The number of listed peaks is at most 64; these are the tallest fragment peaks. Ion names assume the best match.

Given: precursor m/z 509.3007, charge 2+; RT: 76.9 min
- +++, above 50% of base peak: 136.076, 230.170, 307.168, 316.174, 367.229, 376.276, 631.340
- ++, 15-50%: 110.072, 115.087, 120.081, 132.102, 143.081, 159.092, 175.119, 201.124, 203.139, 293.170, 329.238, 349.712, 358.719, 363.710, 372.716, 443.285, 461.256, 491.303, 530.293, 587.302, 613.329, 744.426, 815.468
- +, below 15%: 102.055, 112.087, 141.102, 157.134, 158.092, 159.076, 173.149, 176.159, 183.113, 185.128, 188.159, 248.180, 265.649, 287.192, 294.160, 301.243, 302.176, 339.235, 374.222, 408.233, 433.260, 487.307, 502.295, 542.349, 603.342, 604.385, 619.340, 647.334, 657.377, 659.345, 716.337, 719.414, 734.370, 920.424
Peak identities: 132.102 (y1), 203.139 (y2), 367.229 (b1), 530.293 (b2), 631.340 (b3), 744.426 (b4), 372.716 (b4^2), 815.468 (b5), 408.233 (b5^2), 185.128 (y2-H2O), 613.329 (b3-H2O), 363.710 (b4-H2O^2), 339.235 (a1), 502.295 (a2), 603.342 (a3), 110.072 (imm H), 136.076 (imm Y), 230.170 (whole tag)
Potential peptides:
1) [TMT6plex]-HYTIAAL - 98%
Calculated monoisotopic mass: 1016.5858 Da
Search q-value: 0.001
Observed mass: 1016.587 Da
Order not shown by the fragments: none

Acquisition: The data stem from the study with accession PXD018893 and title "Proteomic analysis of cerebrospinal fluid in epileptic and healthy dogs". Species sampled: Canis lupus familiaris. Cerebrospinal fluid proteomes of healthy dogs, dogs with idiopathic epilepsy with or without antiepileptic medication, and dogs with seizures due to structural brain abnormalities were compared. Individual samples were TMT-labelled and multiplexed with a pooled internal standard. Protease: trypsin. Instrument for these spectra: Q Exactive Plus.